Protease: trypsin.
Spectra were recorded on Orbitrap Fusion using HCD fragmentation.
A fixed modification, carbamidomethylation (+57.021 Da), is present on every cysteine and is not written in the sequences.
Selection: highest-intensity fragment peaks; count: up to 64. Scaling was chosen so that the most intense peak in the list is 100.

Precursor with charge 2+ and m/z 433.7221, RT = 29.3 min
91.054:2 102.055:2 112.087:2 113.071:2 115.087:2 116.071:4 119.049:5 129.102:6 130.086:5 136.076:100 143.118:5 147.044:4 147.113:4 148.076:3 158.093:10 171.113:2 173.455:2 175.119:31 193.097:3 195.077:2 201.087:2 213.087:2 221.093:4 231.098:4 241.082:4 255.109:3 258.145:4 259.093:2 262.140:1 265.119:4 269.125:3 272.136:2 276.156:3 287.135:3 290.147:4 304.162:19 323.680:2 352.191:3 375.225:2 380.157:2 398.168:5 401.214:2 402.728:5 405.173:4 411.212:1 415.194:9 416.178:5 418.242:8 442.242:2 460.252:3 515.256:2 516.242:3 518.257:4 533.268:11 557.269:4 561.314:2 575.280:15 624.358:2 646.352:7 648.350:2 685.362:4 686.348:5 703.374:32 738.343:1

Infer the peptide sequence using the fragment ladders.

The 2+ precursor at m/z 433.7221 corresponds to a neutral mass of 865.430 Da.

y-ion series, C-terminus onward, starting at 19.018 (water plus a proton):
y1 147.113: +128.095 = K
y2 262.140: +115.027 = D
y3 418.242: +156.102 = R
y4 533.268: +115.026 = D
y5 646.352: +113.084 = L/I
y6 703.374: +57.022 = G
The whole peptide (MH+) lies 163.06 above the last y ion, matching Y

The sequence assigned to this spectrum is YGIDRDK, and its computed mass is 865.429 Da. The ladders do not distinguish L from I.

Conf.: 99%
Peak identities: immonium R-NH3 (112.087), y1-H2O (129.102), y1-NH3 (130.086), immonium Y (136.076), internal GI-CO (143.118), y1 (147.113), internal GI (171.113), a2 (193.097), b2 (221.093), y2 (262.140), internal DR (272.136), y5++ (323.680), y6++ (352.191), y3-NH3 (401.214), y3 (418.242), internal GIDR (442.242), y4-H2O (515.256), y4-NH3 (516.242), y4 (533.268), y5 (646.352), y6-H2O (685.362), y6-NH3 (686.348), y6 (703.374)